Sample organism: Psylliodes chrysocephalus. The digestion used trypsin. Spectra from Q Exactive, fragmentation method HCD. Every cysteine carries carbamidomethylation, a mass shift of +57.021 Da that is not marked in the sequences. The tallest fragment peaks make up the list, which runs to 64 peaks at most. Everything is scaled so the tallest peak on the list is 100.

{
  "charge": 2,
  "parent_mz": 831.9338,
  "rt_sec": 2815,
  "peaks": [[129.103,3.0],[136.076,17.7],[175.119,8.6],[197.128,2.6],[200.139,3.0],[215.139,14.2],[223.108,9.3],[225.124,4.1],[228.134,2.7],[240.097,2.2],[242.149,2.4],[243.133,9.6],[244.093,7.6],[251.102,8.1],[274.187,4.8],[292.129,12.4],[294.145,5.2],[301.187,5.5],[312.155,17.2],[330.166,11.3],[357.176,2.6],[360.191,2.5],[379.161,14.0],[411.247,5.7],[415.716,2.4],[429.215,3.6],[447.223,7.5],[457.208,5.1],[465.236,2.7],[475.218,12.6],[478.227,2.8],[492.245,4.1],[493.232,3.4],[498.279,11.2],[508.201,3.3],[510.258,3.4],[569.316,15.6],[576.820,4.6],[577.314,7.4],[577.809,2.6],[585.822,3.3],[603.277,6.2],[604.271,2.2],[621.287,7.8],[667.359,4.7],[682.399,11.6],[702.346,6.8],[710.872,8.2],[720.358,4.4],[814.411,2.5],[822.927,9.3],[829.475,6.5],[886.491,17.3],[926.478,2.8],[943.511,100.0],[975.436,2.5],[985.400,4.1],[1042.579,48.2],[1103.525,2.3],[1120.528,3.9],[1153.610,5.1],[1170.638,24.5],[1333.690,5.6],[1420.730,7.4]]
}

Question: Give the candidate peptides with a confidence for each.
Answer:
1) ELSYQVGGFIASHVR: firm

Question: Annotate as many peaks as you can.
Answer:
136.076	imm(Y)
175.119	y1
200.139	internal QV-CO
215.139	a2
223.108	internal SY-CO
225.124	b2-H2O
228.134	internal QV
243.133	b2
251.102	internal SY
274.187	y2
292.129	internal YQ
312.155	b3-H2O
330.166	b3
379.161	internal SYQ
411.247	y3
465.236	a4
475.218	b4-H2O
478.227	internal SYQV
492.245	internal LSYQ
493.232	b4
498.279	y4
569.316	y5
576.820	y11-H2O^2
577.314	y11-NH3^2
585.822	y11^2
603.277	b5-H2O
621.287	b5
667.359	y12^2
682.399	y6
702.346	b6-H2O
710.872	y13^2
720.358	b6
822.927	p-H2O^2
829.475	y7
886.491	y8
926.478	y9-NH3
943.511	y9
1042.579	y10
1153.610	y11-NH3
1170.638	y11
1333.690	y12
1420.730	y13

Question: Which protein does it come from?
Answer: Apolipophorin (PSYICH_LOCUS3168, A0A9P0CET2), residues 563 to 577.

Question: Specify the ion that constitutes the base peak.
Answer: m/z 943.511 = y9; the last 9 residues (GGFIASHVR), charge 1+.

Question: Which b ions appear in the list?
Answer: b2, b3, b4, b5 and b6.